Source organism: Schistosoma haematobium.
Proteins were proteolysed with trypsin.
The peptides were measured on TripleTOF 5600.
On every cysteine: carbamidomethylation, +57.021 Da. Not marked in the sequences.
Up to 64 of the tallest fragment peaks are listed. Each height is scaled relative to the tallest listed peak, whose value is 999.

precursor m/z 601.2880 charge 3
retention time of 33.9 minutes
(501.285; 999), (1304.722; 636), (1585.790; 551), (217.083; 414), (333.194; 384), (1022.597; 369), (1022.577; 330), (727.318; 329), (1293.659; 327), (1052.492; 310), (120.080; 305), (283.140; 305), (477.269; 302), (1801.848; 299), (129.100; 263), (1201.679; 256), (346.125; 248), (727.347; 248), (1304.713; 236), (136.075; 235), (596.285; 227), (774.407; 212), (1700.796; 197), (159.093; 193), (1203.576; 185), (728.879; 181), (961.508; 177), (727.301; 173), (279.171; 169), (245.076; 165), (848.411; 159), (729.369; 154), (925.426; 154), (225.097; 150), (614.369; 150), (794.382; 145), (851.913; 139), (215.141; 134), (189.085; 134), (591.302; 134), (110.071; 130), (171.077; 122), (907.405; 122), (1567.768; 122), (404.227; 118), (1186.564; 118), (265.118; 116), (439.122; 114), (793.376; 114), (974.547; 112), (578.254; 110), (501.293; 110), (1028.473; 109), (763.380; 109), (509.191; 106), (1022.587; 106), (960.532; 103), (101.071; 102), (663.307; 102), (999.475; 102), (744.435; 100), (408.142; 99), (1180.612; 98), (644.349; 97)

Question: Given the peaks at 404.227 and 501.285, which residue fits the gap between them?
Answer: Taking the difference yields 97.058, in agreement with proline (P), residue mass 97.053.

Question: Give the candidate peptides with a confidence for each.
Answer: TDEYLKDYCLPAWK
Reliability: confident, 99%

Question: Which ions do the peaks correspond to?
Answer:
imm(Y) 136.075
imm(W) 159.093
a2 189.085
b2 217.083
y2 333.194
b3 346.125
y3 404.227
int DEY 408.142
y4 501.285
b4 509.191
y5 614.369
y11++ 728.879
y6 774.407
y12++ 793.376
b8 1028.473
y8 1052.492
y10 1293.659
y12-H2O 1567.768
y12 1585.790
y13 1700.796
p 1801.848

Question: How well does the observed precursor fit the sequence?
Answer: A theoretical m/z of 601.2870 puts the error at +1.6 ppm.

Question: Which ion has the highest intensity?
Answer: What appears at m/z 501.285 is y4, namely the last 4 residues (PAWK), charge 1+.

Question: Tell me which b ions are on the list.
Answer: b2, b3, b4 and b8.

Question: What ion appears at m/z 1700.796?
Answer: m/z 1700.796, ion y13, the last 13 residues (DEYLKDYCLPAWK), charge 1+.